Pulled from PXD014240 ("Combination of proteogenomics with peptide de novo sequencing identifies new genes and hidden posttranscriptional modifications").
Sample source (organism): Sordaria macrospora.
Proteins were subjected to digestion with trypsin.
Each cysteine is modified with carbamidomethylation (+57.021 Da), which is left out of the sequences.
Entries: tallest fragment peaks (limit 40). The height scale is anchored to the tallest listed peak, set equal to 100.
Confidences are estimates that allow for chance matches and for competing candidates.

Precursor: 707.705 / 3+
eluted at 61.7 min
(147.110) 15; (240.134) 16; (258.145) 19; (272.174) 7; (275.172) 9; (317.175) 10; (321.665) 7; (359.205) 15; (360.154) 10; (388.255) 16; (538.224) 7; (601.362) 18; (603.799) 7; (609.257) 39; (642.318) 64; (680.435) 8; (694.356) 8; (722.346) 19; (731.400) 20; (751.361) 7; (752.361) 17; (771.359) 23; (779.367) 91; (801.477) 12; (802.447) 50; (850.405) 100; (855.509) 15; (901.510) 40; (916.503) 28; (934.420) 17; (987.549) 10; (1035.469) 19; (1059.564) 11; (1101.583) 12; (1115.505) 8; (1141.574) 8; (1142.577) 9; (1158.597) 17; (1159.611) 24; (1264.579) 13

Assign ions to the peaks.
- y1, 147.11
- y2, 275.17
- y3, 388.26
- y5, 601.36
- y7, 801.48
- y8, 916.50
- y9, 987.55
- y10, 1101.58
- y11, 1158.60
- b5, 538.22
- b6, 609.26
- b7, 722.35
- b8, 779.37
- b9, 850.41
- y2-NH3, 258.15
- y11-NH3, 1141.57
- b16-NH3²⁺, 752.36
- y11-NH3 M+1, 1142.58
- y11 M+1, 1159.61

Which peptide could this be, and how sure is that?
1. HEAAEALGALGNADSLNVLQK (99%)
Probably mixed in: GSIVSITTVTQTYEPADSPR, 3+, precursor 708.03. Ions: y3 359.21, y6 642.32, y7 771.36, y8 934.42, y9 1035.47, y11 1264.58